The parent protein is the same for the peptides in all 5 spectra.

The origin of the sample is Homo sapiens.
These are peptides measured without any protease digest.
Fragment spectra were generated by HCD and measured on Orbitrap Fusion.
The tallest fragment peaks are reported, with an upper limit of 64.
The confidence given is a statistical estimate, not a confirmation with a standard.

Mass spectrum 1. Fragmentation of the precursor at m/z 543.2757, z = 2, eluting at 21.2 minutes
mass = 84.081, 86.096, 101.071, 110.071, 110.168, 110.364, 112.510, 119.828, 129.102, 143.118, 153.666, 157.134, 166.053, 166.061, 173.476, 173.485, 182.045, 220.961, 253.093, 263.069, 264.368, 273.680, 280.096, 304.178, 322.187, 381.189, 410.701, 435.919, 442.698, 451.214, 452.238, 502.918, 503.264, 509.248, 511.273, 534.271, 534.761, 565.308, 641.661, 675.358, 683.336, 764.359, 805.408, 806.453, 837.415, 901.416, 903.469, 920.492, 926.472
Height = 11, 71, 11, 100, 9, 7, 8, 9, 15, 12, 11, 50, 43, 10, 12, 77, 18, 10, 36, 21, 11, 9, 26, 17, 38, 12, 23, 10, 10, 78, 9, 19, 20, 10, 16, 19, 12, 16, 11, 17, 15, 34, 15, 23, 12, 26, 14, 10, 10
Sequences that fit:
#1 ALHDKQLNM[Oxidation] - 99%
Fragment annotation: 84.08 = Imm-K-NH3, 86.10 = Imm-L/I, 101.07 = Imm-Q, 110.07 = Imm-H, 157.13 = a2, 166.05 = y1, 253.09 = int HD, 263.07 = y2-NH3, 280.10 = y2, 304.18 = b3-H2O, 322.19 = b3, 381.19 = int HDK, 442.70 = y7-NH3^2, 451.21 = y7^2, 452.24 = b8-NH3^2, 509.25 = int HDKQ, 511.27 = precursor-CH4SO^2, 534.27 = precursor-H2O^2, 534.76 = precursor-NH3^2, 565.31 = b5, 675.36 = b6-H2O, 764.36 = y6, 806.45 = b7, 837.42 = y7-CH4SO, 901.42 = y7, 903.47 = b8-NH3, 920.49 = b8

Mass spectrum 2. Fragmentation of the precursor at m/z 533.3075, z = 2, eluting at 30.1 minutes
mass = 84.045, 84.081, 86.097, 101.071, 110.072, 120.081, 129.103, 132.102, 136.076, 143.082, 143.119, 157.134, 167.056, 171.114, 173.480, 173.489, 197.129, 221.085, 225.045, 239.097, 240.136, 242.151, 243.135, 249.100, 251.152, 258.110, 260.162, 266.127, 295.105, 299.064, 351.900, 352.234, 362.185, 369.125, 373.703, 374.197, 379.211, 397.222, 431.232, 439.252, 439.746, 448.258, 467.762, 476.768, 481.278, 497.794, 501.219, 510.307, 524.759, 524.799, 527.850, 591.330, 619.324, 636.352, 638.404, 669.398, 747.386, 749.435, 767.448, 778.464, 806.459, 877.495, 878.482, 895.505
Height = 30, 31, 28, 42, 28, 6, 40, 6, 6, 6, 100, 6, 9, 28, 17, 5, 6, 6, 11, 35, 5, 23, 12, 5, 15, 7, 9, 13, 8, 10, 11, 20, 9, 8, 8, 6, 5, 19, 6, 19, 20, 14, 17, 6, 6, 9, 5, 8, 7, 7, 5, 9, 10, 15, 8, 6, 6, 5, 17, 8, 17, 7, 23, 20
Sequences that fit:
#1 AVQEKLHQL - 99%
Fragment annotation: 84.05 = Imm-E-H2O, 84.08 = Imm-K-NH3, 86.10 = Imm-L/I, 101.07 = Imm-Q, 110.07 = Imm-H, 132.10 = y1, 143.12 = a2, 171.11 = b2, 242.15 = y2-H2O, 243.14 = y2-NH3, 251.15 = int LH, 258.11 = int QE, 260.16 = y2, 266.13 = int HQ, 379.21 = y3-H2O, 397.22 = y3, 439.25 = y7-H2O^2, 439.75 = y7-NH3^2, 448.26 = y7^2, 467.76 = b8^2, 497.79 = y8^2, 510.31 = y4, 524.80 = precursor-NH3^2, 638.40 = y5, 669.40 = b6, 749.44 = y6-H2O, 767.45 = y6, 778.46 = a7, 806.46 = b7, 877.50 = y7-H2O, 878.48 = y7-NH3, 895.51 = y7

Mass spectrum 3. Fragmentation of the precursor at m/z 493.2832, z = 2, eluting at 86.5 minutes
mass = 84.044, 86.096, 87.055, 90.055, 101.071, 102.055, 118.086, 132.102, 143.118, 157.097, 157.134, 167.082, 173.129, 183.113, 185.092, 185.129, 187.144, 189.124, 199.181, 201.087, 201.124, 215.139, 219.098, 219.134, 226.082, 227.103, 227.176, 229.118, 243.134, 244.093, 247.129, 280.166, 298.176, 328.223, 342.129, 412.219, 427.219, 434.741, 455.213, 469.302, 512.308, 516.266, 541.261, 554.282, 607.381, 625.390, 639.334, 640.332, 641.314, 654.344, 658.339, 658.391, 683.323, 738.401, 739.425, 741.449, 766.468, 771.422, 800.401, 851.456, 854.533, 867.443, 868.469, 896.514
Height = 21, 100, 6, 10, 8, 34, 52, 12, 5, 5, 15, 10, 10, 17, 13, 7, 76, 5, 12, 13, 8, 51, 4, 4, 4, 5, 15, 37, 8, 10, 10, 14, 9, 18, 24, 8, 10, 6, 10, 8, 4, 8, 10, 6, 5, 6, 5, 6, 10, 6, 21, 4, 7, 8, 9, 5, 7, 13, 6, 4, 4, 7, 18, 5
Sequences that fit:
#1 TILPSLNEV - 99%
Fragment annotation: 84.04 = Imm-E-H2O, 86.10 = Imm-L/I, 87.06 = Imm-N, 102.06 = Imm-E, 118.09 = y1, 157.10 = int PS-CO, 167.08 = int PS-H2O, 173.13 = int SL-CO, 183.11 = int SL-H2O, 185.09 = int PS, 187.14 = a2, 199.18 = int IL-CO, 201.12 = int SL, 215.14 = b2, 226.08 = int NE-H2O, 227.18 = int IL, 229.12 = y2-H2O, 244.09 = int NE, 247.13 = y2, 280.17 = int LPS-H2O, 298.18 = int LPS, 328.22 = b3, 412.22 = int PSLN, 512.31 = b5, 541.26 = int PSLNE, 607.38 = b6-H2O, 625.39 = b6, 640.33 = y6-H2O, 641.31 = y6-NH3, 658.34 = y6, 771.42 = y7, 851.46 = b8-NH3, 868.47 = b8
Likely co-fragmented peptide: ALPEDLVEV, 2+, precursor 492.77. Ions: 185.13 = b2, 639.33 = b6, 738.40 = b7, 800.40 = y7, 867.44 = b8

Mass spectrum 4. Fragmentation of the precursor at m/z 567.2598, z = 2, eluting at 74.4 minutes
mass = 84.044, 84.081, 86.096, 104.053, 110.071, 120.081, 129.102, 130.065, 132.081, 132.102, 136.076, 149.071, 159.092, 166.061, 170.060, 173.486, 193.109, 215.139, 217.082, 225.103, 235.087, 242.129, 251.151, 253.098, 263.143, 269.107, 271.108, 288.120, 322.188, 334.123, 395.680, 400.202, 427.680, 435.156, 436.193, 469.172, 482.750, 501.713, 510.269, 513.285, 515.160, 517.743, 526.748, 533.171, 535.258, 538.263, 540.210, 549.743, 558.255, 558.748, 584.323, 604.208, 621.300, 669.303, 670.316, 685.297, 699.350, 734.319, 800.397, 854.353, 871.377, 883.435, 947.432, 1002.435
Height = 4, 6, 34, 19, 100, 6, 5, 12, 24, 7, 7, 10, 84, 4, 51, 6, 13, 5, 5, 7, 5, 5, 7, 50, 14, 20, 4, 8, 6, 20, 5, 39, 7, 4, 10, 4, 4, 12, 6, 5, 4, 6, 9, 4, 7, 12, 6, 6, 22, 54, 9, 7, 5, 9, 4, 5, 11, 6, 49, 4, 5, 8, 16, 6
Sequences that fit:
#1 WM[Oxidation]TDAIHML - 99%
Fragment annotation: 86.10 = Imm-L/I, 104.05 = Imm-M, 110.07 = Imm-H, 132.10 = y1, 159.09 = Imm-W, 217.08 = int TD, 251.15 = int IH, 263.14 = y2, 269.11 = int HM, 288.12 = int TDA, 322.19 = int AIH, 334.12 = b2, 400.20 = y3, 435.16 = int M[Oxidation]TDA, 436.19 = b7^2, 501.71 = b8^2, 513.29 = y4, 535.26 = precursor-CH4SO^2, 558.26 = precursor-H2O^2, 558.75 = precursor-NH3^2, 584.32 = y5, 670.32 = b6-CH4SO, 699.35 = y6, 734.32 = b6, 800.40 = y7, 871.38 = b7, 883.44 = y8-CH4SO, 947.43 = y8

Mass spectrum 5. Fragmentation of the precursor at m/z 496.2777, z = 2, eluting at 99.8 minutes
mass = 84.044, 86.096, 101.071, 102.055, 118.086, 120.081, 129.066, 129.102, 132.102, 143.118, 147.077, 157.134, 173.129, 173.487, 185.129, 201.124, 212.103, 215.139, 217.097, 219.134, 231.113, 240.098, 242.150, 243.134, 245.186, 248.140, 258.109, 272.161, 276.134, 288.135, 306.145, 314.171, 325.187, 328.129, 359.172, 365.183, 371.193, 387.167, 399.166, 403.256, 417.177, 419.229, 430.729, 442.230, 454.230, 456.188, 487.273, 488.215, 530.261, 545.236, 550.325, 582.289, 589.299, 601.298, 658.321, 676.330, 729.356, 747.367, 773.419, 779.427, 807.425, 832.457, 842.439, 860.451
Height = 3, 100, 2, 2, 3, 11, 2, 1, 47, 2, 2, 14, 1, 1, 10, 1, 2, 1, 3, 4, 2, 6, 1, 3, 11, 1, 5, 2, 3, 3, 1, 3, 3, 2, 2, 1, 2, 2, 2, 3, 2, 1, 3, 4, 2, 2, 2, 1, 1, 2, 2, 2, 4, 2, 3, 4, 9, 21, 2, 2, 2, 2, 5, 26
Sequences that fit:
#1 ALEQFSALL - 99%
Fragment annotation: 84.04 = Imm-E-H2O, 86.10 = Imm-L/I, 101.07 = Imm-Q, 102.06 = Imm-E, 120.08 = Imm-F, 132.10 = y1, 157.13 = a2, 185.13 = b2, 215.14 = int LE-CO, 240.10 = int EQ-H2O, 243.13 = int LE, 245.19 = y2, 248.14 = int QF-CO, 258.11 = int EQ, 272.16 = int SAL, 276.13 = int QF, 288.14 = int FSA-H2O, 306.15 = int FSA, 314.17 = b3, 371.19 = int LEQ, 403.26 = y4, 419.23 = int FSAL, 442.23 = b4, 487.27 = precursor-H2O^2, 550.33 = y5, 589.30 = b5, 658.32 = b6-H2O, 676.33 = b6, 729.36 = b7-H2O, 747.37 = b7, 807.43 = y7, 832.46 = a8, 842.44 = b8-H2O, 860.45 = b8

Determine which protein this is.
Nesprin-1 (SYNE1, Q8NF91).